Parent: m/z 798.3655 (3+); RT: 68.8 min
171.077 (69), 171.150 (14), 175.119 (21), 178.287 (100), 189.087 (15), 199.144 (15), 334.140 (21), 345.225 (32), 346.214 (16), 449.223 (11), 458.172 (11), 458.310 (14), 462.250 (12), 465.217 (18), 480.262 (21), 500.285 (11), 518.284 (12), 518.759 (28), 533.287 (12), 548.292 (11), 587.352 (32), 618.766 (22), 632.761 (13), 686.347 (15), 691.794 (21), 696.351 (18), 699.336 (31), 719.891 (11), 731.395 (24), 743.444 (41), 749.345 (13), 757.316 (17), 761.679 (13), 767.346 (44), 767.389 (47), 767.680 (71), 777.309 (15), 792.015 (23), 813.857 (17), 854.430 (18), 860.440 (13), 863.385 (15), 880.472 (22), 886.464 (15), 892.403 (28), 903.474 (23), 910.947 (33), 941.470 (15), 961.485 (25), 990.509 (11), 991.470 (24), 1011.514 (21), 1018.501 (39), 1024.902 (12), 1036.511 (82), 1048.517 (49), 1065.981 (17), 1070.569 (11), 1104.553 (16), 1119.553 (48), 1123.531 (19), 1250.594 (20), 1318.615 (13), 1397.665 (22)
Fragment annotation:
175.119	y1
462.250	y4
533.287	y5
618.766	b10-H2O++
691.794	b12++
696.351	y6
757.316	b13++
767.389	y7
813.857	b14++
880.472	y8
1011.514	y9
Possible sequences:
- YARPEFC[Carbamidomethyl]TDNGAMIAYAGMVR (confidence 0.90)
Calculated monoisotopic mass: 2392.0762 Da | Precursor error: -0.7 ppm | Backbone bonds with an ion: 7 of 20 | Order not shown by the fragments: Y1-A12, G18-V20

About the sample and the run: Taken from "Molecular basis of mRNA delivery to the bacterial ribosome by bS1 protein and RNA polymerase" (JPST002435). Organism of origin: Escherichia coli. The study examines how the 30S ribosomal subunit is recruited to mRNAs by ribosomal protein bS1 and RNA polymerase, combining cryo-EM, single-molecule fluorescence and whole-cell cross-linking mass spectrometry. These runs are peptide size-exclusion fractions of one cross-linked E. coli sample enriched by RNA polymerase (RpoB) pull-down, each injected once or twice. Experimental condition: fraction: peptide SEC fraction 9. Protease: trypsin. Mass spectrometer: Orbitrap Fusion Lumos. Fragmentation method: HCD.